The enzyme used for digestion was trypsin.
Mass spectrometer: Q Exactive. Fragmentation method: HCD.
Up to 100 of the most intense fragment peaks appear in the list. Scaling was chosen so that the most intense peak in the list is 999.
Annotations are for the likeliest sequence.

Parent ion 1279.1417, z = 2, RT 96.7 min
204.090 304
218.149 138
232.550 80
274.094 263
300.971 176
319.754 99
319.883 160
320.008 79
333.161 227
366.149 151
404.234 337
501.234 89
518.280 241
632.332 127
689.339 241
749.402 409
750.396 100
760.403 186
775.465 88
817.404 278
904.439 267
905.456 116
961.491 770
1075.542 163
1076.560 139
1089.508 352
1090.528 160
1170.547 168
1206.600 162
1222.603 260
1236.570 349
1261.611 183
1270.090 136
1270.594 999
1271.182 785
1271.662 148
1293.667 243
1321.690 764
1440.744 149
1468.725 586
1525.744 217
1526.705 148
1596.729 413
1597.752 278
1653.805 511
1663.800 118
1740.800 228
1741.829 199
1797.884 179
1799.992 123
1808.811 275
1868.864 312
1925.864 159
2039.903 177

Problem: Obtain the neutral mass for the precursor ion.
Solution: The m/z less the proton mass (1.00728), all multiplied by 2, is 2556.269 Da.

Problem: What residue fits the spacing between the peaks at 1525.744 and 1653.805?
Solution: The gap is 128.061, which matches glutamine (Q), residue mass 128.059.

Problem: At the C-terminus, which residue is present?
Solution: Residue: lysine (K).

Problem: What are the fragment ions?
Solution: 218.149 is y2, 404.234 is y3, 518.280 is y4, 689.339 is y6, 817.404 is y8, 904.439 is y9, 1089.508 is y11, 1236.570 is y12, 1596.729 is y15, 1808.811 is y17, 333.161 is b3, 749.402 is b6, 961.491 is b8, 1075.542 is b9, 1222.603 is b10, 1321.690 is b11, 1468.725 is b12, 1525.744 is b13, 1653.805 is b14, 1797.884 is b16, 1170.547 is b21++, 1440.744 is a12, 1270.594 is p-NH3++

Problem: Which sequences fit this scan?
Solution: FGQIFRPDNFVFGQSGAGNNWAK 99%

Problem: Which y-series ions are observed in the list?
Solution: y2, y3, y4, y6, y8, y9, y11, y12, y15 and y17.

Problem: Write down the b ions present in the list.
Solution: b3, b6, b8, b9, b10, b11, b12, b13, b14, b16 and b21.